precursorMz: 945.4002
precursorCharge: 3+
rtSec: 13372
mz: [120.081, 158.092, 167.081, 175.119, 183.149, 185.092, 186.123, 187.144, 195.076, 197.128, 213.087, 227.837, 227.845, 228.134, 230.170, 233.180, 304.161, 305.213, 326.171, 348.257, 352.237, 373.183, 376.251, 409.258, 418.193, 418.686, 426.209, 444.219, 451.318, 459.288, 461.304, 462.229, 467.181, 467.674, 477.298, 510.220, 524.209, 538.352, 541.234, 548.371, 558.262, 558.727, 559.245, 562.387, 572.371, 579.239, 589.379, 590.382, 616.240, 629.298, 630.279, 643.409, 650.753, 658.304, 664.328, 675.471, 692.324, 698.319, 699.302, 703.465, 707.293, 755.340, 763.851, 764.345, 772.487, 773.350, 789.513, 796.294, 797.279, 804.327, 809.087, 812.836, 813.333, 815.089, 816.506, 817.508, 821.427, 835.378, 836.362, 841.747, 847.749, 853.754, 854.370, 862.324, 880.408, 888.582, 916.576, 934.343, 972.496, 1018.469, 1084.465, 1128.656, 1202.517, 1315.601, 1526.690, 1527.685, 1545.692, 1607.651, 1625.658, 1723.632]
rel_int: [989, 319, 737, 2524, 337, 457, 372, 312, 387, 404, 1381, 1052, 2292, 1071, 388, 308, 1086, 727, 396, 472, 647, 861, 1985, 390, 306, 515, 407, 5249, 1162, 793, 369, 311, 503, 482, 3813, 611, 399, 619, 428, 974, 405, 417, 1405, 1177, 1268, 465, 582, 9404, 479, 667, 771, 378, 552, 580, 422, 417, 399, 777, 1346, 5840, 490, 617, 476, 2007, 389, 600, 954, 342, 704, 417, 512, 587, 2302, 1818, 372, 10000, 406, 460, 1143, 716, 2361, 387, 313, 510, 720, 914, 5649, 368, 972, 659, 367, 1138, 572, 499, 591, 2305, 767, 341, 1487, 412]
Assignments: no assignments
Possible identities: no confident match
Neutral mass: 2833.179 Da

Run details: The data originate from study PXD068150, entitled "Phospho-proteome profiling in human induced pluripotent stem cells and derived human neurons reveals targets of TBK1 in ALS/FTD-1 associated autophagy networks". Material from Homo sapiens was analysed. Protein cleavage by trypsin. Acquired with HCD fragmentation.